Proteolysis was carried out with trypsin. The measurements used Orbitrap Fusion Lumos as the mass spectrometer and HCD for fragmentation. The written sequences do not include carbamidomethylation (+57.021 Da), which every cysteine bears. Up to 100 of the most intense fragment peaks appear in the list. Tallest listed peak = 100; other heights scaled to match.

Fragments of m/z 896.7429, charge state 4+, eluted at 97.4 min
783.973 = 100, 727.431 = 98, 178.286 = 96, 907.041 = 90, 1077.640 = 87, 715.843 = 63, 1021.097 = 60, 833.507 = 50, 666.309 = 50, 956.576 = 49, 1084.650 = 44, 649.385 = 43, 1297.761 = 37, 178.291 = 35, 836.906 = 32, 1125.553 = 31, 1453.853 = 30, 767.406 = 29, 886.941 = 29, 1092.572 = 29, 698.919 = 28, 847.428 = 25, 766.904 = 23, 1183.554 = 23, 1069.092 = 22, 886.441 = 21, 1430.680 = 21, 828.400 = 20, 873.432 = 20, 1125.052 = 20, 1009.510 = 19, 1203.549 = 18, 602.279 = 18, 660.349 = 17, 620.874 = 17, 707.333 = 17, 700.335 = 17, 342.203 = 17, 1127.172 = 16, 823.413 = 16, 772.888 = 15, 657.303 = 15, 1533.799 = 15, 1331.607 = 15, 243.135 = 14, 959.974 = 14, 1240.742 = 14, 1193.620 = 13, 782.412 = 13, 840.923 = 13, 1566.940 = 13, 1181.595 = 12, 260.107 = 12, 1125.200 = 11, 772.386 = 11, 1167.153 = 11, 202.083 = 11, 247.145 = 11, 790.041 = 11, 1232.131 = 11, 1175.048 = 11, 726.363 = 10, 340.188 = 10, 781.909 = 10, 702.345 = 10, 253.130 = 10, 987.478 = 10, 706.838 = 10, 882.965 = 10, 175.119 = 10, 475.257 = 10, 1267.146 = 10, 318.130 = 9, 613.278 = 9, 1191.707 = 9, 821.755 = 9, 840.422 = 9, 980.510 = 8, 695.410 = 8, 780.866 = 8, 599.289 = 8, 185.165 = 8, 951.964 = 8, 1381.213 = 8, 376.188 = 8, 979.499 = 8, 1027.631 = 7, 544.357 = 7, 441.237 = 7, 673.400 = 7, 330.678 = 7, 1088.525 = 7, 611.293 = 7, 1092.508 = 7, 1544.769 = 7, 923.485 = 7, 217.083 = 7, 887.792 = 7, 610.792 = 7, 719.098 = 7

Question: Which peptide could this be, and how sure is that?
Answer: VTHQM(ox)LFNTDQVIEVFVIGVGGVGGALLEQLKR
ID confidence: 0.99
Lower-ranked matches: -

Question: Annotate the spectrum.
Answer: y16²⁺ 783.973; y15²⁺ 727.431; y18²⁺ 907.041; y21²⁺ 1077.640; b12²⁺ 715.843; y20²⁺ 1021.097; y17²⁺ 833.507; b11²⁺ 666.309; y19²⁺ 956.576; y10 1084.650; y13²⁺ 649.385; y13 1297.761; b14²⁺ 836.906; y15 1453.853; b15²⁺ iso1 886.941; y14²⁺ 698.919; b15²⁺ 886.441; b12 1430.680; b14-NH3²⁺ 828.400; b7 873.432; b17²⁺ 1009.510; b10 1203.549; b10²⁺ 602.279; y12²⁺ 620.874; b12-NH3²⁺ 707.333; int(VIE) 342.203; y22²⁺ 1127.172; b13²⁺ iso1 772.888; b11-H2O²⁺ 657.303; b11 1331.607; int(IE) 243.135; b16²⁺ 959.974; y12 1240.742; y16 1566.940; b13²⁺ 772.386; int(VF) 247.145; b6 726.363; b8 987.478; b12-H2O²⁺ 706.838; y1 175.119; int(EVFV) 475.257; b5 613.278; int(EVF) 376.188; y9 1027.631; y4 544.357; y5 673.400; b9 1088.525; int(TD) 217.083

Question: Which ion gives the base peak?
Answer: You are looking at y16²⁺ at m/z 783.973, which corresponds to the last 16 residues (IGVGGVGGALLEQLKR), charge 2+.

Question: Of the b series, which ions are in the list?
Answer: b5, b6, b7, b8, b9, b10, b11, b12, b13, b14, b15, b16 and b17.

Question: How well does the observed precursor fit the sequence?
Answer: The theoretical value, m/z 896.7381, yields a relative error of +5.4 ppm.